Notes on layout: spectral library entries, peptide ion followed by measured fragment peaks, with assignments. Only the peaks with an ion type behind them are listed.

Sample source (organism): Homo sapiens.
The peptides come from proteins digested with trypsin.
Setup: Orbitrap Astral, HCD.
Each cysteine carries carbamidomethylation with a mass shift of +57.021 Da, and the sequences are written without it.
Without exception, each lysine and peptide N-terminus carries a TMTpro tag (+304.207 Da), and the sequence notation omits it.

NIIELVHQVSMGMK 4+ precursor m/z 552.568
365.190|69 = internal-VHQ; 419.260|234 = b1;
451.318|999 = y1; 532.339|538 = b2;
582.363|116 = y2; 626.372|569 = b8++;
639.379|127 = y3; 645.423|146 = b3;
675.905|231 = b9++; 710.416|379 = b10-H2O++;
719.420|274 = b10++; 770.416|164 = y4;
813.452|376 = b12++; 887.552|71 = b5;
986.617|159 = b6
Conf.: confident

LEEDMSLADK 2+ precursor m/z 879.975
305.215|387 = tag ion; 390.306|201 = a1;
418.296|624 = b1; 451.321|999 = y1;
519.347|211 = a2; 547.337|253 = b2;
566.340|164 = y2; 637.381|405 = y3;
750.459|171 = y4; 791.409|581 = b4;
870.975|218 = p-H2O++; 922.449|546 = b5;
968.540|207 = y6; 991.462|160 = b6-H2O;
1083.569|183 = y7; 1104.555|154 = b7-H2O;
1122.568|214 = b7; 1193.601|214 = b8;
1212.604|114 = y8; 1308.627|155 = b9
Conf.: confident

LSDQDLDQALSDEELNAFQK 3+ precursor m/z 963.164
120.081|125 = imm(F); 200.102|136 = internal-QA;
217.080|90 = internal-DE-CO; 228.134|87 = internal-LN;
244.091|224 = internal-DQ; 245.079|92 = internal-DE;
299.169|115 = internal-LNA; 305.213|252 = tag ion;
315.129|125 = internal-DQA; 316.153|126 = internal-LSD;
332.107|112 = internal-SDE; 344.144|127 = internal-DLD;
357.178|138 = internal-QDL; 418.298|350 = b1;
428.213|134 = internal-LDQA; 445.191|89 = internal-LSDE;
451.320|547 = y1; 505.330|249 = b2;
562.355|231 = y2-NH3; 579.377|386 = y2;
620.355|248 = b3; 726.447|464 = y3;
748.418|186 = b4; 797.486|163 = y4;
845.444|96 = b5-H2O; 863.443|999 = b5;
911.530|167 = y5; 959.499|137 = b6-NH3;
976.533|270 = b6; 1091.562|476 = b7;
1191.618|103 = a8; 1219.626|352 = b8;
1282.694|130 = y8; 1290.640|421 = b9;
1403.740|141 = b10
Conf.: confident